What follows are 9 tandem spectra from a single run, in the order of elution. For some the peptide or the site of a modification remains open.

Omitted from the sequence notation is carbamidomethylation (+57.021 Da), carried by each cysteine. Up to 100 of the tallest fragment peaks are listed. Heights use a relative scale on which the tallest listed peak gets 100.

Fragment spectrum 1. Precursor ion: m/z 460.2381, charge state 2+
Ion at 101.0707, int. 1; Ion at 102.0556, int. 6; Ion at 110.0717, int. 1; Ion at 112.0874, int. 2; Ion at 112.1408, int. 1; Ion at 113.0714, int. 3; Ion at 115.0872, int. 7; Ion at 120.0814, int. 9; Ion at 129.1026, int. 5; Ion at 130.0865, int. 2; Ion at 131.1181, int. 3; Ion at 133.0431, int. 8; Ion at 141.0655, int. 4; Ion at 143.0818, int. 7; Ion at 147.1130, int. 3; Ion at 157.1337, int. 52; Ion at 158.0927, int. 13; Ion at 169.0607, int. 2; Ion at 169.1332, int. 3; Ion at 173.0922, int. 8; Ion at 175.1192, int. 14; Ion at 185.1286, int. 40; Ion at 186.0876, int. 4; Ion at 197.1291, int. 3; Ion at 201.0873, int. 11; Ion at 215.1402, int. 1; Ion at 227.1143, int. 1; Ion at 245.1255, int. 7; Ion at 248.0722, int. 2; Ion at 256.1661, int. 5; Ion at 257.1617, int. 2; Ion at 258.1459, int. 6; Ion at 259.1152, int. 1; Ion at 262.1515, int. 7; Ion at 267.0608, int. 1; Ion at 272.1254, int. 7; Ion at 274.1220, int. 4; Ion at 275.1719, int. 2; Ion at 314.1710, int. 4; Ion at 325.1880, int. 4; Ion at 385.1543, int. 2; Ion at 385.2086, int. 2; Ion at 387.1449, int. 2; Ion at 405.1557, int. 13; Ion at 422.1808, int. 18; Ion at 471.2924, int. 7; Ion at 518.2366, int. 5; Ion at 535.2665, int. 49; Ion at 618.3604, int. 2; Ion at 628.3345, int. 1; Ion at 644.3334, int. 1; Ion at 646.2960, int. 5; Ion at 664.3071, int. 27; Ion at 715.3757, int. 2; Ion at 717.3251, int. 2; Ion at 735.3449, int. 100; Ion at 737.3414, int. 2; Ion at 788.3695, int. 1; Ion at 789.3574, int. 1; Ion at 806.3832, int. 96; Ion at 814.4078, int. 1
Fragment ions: 175.12 is y1 +R; 262.15 is y2 +S; 422.18 is y3 +C; 535.27 is y4 +L; 664.31 is y5 +E; 735.34 is y6 +A; 806.38 is y7 +A; 185.13 is b2 +IA; 256.17 is b3 +A; 385.21 is b4 +E; 158.09 is y1-NH3; 245.13 is y2-NH3; 405.16 is y3-NH3; 518.24 is y4-NH3; 646.30 is y5-H2O; 788.37 is y7-H2O; 789.36 is y7-NH3; 157.13 is a2; 115.09 is int(AA-CO); 143.08 is int(AA); 173.09 is int(AE-CO); 201.09 is int(AE); 248.07 is int(CS); 272.13 is int(AAE); 274.12 is int(LC); 314.17 is int(AEL); 102.06 is imm(E); 112.09 is imm(R-NH3); 133.04 is imm(C(cam))
ID: IAAELCSR [99%]
Mods: only the fixed ones
Cleavages seen: 7 of 7
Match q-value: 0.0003

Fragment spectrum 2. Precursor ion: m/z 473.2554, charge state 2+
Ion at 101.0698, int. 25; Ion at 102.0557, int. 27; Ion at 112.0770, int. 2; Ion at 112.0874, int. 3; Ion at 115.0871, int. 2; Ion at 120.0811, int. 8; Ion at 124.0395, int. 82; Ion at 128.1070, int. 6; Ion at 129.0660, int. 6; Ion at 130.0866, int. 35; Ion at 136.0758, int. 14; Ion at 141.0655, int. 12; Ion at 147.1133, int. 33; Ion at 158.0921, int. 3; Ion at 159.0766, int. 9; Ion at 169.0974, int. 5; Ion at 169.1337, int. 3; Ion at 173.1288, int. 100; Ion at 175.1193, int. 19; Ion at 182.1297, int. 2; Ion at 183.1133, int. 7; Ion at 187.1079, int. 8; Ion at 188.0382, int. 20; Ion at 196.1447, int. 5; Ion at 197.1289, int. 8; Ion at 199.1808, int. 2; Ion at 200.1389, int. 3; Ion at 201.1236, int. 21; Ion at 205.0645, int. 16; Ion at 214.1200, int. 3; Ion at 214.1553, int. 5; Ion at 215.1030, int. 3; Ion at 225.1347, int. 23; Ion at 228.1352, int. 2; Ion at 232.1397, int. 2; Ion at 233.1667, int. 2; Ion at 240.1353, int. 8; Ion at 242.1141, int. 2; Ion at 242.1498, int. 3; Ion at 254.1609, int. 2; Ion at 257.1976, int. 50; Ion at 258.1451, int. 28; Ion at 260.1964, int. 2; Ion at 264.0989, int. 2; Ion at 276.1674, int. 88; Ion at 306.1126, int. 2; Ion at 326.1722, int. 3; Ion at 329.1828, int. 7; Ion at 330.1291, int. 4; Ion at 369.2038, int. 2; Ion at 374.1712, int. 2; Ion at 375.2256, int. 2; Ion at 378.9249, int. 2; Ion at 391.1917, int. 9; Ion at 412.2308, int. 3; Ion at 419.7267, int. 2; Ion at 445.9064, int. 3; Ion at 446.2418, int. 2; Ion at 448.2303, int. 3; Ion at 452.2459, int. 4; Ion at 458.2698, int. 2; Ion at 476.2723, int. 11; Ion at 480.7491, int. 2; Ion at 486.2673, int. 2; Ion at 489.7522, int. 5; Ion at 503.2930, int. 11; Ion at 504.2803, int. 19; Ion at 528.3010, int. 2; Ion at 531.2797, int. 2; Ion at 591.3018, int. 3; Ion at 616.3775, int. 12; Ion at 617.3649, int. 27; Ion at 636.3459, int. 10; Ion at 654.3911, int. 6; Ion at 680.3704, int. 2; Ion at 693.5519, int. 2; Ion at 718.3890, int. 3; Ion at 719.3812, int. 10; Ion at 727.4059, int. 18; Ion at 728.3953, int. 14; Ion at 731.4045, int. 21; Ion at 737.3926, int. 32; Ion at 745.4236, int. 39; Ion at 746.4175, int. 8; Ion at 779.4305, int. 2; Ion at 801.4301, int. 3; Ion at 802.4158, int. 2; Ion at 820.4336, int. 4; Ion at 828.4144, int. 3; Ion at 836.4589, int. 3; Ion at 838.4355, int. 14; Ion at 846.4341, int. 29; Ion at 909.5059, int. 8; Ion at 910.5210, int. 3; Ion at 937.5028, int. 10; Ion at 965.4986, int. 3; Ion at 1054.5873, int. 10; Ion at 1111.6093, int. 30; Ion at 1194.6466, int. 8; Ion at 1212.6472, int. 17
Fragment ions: 175.12 is y1 +R; 503.29 is y4 +NTL; 616.38 is y5 +L; 731.40 is y6 +D; 846.43 is y7 +D; 215.10 is b2 +VD; 330.13 is b3 +D; 158.09 is y1-NH3; 486.27 is y4-NH3; 828.41 is y7-H2O; 187.11 is a2; 112.09 is imm(R-NH3)
ID: VDDLNTLR [90%]
Mods: none
Cleavages seen: 5 of 7
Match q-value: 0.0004
Likely also present: GM(+15.99)TGPRPLDTVEK/3 at m/z 472.91, with 147.11 is y1; 205.06 is b2; 306.11 is b3; 375.23 is y3; 476.27 is y4; 591.30 is y5; 801.43 is y7; 1054.59 is y9; 1111.61 is y10

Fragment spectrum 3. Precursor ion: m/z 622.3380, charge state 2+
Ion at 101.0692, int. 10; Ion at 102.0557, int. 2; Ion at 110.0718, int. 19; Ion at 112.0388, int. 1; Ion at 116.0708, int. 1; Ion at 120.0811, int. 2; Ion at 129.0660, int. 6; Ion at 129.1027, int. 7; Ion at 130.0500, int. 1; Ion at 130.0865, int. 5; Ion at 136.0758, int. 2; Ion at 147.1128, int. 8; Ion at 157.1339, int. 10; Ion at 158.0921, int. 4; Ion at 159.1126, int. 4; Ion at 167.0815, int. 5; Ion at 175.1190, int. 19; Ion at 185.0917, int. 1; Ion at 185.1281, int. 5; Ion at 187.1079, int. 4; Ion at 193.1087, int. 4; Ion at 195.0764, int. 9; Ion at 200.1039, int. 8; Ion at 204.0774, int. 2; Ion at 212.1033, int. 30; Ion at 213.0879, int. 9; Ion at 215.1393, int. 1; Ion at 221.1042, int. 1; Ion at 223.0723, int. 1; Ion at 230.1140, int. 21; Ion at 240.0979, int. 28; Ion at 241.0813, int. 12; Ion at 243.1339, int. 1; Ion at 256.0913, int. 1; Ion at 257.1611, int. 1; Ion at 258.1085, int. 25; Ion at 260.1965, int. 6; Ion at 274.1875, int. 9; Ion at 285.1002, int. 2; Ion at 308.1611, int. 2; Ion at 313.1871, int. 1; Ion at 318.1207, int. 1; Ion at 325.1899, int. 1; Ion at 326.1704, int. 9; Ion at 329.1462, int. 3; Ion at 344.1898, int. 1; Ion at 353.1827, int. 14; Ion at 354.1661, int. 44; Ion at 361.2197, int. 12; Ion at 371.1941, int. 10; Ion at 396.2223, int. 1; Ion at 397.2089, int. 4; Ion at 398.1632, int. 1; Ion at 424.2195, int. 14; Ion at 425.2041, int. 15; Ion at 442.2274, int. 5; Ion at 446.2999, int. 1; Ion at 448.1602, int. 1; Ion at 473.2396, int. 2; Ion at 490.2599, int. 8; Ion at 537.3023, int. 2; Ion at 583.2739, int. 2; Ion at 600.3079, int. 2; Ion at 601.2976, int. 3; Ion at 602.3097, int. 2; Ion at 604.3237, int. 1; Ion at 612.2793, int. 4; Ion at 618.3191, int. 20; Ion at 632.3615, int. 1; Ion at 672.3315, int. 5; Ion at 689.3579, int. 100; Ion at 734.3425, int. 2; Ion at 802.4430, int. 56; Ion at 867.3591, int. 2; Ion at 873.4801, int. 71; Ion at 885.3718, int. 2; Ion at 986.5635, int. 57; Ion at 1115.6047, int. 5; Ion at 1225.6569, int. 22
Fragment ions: 175.12 is y1 +R; 274.19 is y2 +V; 361.22 is y3 +S; 490.26 is y4 +E; 618.32 is y5 +Q; 689.36 is y6 +A; 802.44 is y7 +I; 873.48 is y8 +A; 986.56 is y9 +L; 1115.60 is y10 +E; 258.11 is b2 +QE; 371.19 is b3 +L; 442.23 is b4 +A; 158.09 is y1-NH3; 257.16 is y2-NH3; 344.19 is y3-NH3; 473.24 is y4-NH3; 600.31 is y5-H2O; 601.30 is y5-NH3; 672.33 is y6-NH3; 240.10 is b2-H2O; 241.08 is b2-NH3; 353.18 is b3-H2O; 354.17 is b3-NH3; 424.22 is b4-H2O; 425.20 is b4-NH3; 537.30 is b5-H2O; 101.07 is a1; 230.11 is a2; 157.13 is int(LA-CO); 159.11 is int(SV-CO); 185.13 is int(LA); 187.11 is int(SV); 200.10 is int(AQ); 215.14 is int(EL-CO); 243.13 is int(EL); 313.19 is int(IAQ); 329.15 is int(AQE); 102.06 is imm(E)
ID: QELAIAQESVR [99%]
Mods: none
Cleavages seen: 10 of 10
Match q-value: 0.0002

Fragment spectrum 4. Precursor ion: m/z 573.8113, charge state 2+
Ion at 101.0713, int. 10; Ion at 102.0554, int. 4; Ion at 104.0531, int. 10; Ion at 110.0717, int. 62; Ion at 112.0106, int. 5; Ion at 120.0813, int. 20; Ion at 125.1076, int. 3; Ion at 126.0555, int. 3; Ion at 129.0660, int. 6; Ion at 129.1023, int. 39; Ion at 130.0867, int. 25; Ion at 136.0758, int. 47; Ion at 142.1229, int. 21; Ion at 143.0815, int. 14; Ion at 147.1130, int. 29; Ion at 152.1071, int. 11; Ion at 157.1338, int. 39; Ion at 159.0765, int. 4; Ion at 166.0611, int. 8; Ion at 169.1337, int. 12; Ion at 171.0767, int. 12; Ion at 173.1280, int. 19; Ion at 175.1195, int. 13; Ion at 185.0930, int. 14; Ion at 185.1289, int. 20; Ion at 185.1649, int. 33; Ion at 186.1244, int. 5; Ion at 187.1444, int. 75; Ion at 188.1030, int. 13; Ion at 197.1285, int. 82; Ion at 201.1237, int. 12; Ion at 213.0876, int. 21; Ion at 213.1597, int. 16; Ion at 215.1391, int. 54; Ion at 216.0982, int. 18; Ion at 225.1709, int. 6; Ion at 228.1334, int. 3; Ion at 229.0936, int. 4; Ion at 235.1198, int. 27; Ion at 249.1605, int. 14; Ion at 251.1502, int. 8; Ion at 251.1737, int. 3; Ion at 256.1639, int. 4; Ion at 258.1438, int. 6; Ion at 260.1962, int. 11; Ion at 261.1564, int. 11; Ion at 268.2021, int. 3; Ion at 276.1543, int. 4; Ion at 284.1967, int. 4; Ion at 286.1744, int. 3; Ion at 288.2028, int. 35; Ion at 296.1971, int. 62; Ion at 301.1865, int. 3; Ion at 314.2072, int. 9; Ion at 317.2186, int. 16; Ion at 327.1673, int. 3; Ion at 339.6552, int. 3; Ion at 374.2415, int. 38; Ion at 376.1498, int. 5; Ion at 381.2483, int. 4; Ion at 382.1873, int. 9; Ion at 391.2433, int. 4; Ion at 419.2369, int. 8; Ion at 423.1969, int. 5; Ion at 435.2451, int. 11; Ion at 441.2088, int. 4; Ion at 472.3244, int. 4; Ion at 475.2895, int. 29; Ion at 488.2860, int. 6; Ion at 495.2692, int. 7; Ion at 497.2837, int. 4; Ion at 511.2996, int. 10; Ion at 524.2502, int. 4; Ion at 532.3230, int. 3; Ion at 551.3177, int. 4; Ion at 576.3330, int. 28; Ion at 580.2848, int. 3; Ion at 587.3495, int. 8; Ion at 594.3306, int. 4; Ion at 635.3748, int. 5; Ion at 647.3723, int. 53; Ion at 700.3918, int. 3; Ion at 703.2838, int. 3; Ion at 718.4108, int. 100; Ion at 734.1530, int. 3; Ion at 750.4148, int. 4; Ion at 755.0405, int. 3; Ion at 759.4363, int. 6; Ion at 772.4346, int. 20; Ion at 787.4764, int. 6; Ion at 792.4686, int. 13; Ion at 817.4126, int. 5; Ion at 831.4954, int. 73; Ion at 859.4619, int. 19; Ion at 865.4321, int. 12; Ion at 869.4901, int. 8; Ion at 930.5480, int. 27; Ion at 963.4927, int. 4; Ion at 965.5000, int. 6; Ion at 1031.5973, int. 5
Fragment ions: 147.11 is y1 +K; 260.20 is y2 +L; 374.24 is y3 +N; 488.29 is y4 +N; 587.35 is y5 +V; 750.41 is y6 +Y; 865.43 is y7 +D; 185.13 is b2 +AI; 129.10 is y1-H2O; 130.09 is y1-NH3; 157.13 is a2; 136.08 is imm(Y)
ID: AIPDYVNNLK [90%]
Mods: none
Cleavages seen: 8 of 9
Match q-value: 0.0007
Likely also present: LTVIAATTGGLK/2 at m/z 572.85, with 215.14 is b2; 314.21 is b3; 317.22 is y3; 475.29 is y5; 576.33 is y6; 647.37 is y7; 718.41 is y8; 831.50 is y9

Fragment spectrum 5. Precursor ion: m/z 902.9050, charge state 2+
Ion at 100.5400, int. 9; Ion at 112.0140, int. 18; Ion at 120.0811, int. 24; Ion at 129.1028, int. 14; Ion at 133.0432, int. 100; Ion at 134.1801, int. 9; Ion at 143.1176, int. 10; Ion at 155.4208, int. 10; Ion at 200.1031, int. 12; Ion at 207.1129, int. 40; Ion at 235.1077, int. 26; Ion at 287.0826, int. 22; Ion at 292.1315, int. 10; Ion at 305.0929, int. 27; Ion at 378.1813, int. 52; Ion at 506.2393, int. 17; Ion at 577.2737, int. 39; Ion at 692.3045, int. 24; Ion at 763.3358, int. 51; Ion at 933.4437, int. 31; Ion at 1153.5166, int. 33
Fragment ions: 378.18 is y3 +CAK; 506.24 is y4 +Q; 577.27 is y5 +A; 692.30 is y6 +D; 763.34 is y7 +A; 933.44 is y9 +AV; 1153.52 is y11 +GY; 235.11 is b2 +SF; 129.10 is y1-H2O; 207.11 is a2; 200.10 is int(AQ); 287.08 is int(CGS-H2O); 292.13 is int(GYA); 305.09 is int(CGS); 120.08 is imm(F); 133.04 is imm(C(cam))
ID: SFCGSLGYAVADAQCAK [99%]
Mods: only the fixed ones
Cleavages seen: 8 of 16
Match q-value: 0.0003

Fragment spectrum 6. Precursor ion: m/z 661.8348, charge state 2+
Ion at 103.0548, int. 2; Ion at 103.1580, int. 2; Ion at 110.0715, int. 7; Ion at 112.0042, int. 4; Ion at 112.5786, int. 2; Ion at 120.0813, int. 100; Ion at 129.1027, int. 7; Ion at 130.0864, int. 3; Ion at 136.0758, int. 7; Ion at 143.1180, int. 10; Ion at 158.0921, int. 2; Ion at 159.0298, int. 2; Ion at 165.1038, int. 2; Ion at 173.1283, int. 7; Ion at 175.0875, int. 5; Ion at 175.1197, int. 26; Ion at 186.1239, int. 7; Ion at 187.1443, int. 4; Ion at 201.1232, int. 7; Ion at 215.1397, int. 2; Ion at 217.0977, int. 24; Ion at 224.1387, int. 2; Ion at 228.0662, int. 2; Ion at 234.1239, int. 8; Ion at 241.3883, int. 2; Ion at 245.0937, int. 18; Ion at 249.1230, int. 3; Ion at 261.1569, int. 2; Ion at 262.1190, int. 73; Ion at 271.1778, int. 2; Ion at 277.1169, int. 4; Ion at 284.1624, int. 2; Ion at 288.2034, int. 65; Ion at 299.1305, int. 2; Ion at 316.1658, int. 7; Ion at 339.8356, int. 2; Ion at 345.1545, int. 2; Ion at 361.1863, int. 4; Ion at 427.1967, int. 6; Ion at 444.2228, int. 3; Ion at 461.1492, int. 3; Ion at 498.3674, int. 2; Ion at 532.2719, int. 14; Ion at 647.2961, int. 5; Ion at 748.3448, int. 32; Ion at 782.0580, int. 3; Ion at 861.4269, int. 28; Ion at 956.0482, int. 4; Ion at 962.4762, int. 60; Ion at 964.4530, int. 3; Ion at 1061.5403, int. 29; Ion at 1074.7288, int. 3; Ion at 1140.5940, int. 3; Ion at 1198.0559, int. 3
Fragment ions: 175.12 is y1 +R; 288.20 is y2 +L; 532.27 is y4 +ED; 647.30 is y5 +D; 748.34 is y6 +T; 861.43 is y7 +I; 962.48 is y8 +T; 1061.54 is y9 +V; 262.12 is b2 +FN; 361.19 is b3 +V; 158.09 is y1-NH3; 271.18 is y2-NH3; 245.09 is b2-NH3; 444.22 is b4-H2O; 234.12 is a2; 173.13 is int(VT-CO); 187.14 is int(TI-CO); 201.12 is int(VT); 215.14 is int(TI); 461.15 is int(TDED); 120.08 is imm(F)
ID: FNVTITDEDLR [99%]
Mods: none
Cleavages seen: 8 of 10
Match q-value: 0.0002

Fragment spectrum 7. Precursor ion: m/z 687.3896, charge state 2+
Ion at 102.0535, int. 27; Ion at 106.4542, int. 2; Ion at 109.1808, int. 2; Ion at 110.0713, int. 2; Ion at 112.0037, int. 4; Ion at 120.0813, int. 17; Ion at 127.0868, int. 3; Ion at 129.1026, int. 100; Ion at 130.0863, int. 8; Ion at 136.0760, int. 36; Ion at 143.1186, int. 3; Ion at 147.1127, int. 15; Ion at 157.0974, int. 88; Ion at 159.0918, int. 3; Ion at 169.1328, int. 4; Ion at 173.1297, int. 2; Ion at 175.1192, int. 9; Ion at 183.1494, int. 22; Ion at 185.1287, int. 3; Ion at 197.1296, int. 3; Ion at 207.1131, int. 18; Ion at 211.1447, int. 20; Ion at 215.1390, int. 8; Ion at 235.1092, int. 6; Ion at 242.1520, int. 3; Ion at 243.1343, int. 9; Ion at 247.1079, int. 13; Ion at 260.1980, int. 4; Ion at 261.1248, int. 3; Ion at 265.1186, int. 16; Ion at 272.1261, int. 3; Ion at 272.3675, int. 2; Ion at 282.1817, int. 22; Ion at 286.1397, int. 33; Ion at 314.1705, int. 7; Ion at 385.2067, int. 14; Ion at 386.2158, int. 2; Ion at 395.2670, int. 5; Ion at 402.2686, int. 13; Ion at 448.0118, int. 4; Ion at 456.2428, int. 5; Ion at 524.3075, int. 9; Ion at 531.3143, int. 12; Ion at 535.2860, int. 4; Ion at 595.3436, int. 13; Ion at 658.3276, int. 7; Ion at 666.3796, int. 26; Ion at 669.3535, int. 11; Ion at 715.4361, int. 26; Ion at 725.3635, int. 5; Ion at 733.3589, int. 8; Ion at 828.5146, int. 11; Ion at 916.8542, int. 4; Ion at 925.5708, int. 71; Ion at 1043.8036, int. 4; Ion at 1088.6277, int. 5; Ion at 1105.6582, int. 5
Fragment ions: 147.11 is y1 +K; 260.20 is y2 +L; 402.27 is y4 +AA; 531.31 is y5 +E; 715.44 is y7 +AL; 828.51 is y8 +L; 925.57 is y9 +P; 1088.63 is y10 +Y; 157.10 is b2 +GV; 286.14 is b3 +E; 130.09 is y1-NH3; 129.10 is a2; 183.15 is int(PL-CO); 185.13 is int(LA); 211.14 is int(PL); 215.14 is int(LE-CO); 243.13 is int(LE); 261.12 is int(YP); 272.13 is int(EAA); 282.18 is int(PLA); 314.17 is int(ALE); 385.21 is int(ALEA); 395.27 is int(PLAL); 524.31 is int(PLALE); 595.34 is int(PLALEA); 102.05 is imm(E); 136.08 is imm(Y)
ID: GVEYPLALEAALK [99%]
Mods: none
Cleavages seen: 9 of 12
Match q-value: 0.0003

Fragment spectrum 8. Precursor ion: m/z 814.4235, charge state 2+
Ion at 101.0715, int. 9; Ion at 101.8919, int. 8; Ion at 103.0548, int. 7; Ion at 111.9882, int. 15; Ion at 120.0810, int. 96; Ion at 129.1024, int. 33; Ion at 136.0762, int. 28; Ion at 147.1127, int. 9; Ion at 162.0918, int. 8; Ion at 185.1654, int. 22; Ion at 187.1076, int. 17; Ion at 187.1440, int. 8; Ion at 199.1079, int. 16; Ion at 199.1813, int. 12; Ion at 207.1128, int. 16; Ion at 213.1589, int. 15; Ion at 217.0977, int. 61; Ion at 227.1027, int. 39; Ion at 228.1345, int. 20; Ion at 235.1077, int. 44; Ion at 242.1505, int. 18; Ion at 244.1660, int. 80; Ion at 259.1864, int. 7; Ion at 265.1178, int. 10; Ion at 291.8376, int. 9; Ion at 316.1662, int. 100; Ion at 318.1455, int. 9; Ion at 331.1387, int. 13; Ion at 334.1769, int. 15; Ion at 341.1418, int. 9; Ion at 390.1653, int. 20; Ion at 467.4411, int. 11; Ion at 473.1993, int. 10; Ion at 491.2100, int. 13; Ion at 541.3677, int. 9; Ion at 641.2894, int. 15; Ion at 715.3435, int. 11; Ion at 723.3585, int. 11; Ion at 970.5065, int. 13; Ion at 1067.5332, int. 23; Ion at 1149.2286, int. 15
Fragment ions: 147.11 is y1 +K; 244.17 is y2 +P; 1067.53 is y9; 235.11 is b2 +FS; 334.18 is b3 +V; 129.10 is y1-H2O; 217.10 is b2-H2O; 316.17 is b3-H2O; 207.11 is a2; 185.17 is int(VL-CO); 187.11 is int(SV); 199.11 is int(PE-CO); 213.16 is int(VL); 227.10 is int(PE); 228.13 is int(LN); 265.12 is int(YT); 390.17 is int(PEY); 120.08 is imm(F); 136.08 is imm(Y)
ID: FSVLNPEYTFSVPK [90%]
Mods: none
Cleavages seen: 5 of 13
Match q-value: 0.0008

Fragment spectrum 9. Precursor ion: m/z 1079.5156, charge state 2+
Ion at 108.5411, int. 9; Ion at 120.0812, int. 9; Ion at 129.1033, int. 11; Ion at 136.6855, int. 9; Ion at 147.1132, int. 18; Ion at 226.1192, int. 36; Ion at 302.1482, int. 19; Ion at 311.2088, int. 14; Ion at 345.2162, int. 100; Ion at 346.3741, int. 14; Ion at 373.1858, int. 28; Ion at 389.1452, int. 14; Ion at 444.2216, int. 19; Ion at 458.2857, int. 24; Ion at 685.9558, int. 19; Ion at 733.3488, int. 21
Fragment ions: 147.11 is y1 +K; 345.22 is y3 +PT; 302.15 is b3 +FPG; 373.19 is b4 +A; 129.10 is y1-H2O; 226.12 is int(PGA); 120.08 is imm(F)
ID: FPGAIQYFGDSEVCEIPTK [60%]; or something else [40%]

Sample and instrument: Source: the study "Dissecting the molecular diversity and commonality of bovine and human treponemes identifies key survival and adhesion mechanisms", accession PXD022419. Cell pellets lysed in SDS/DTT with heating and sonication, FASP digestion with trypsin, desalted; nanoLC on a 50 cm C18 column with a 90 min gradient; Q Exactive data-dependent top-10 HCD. The sample: organism: Treponema pedis; material: cell pellet. Proteins were proteolysed with trypsin. These spectra were measured on Q Exactive.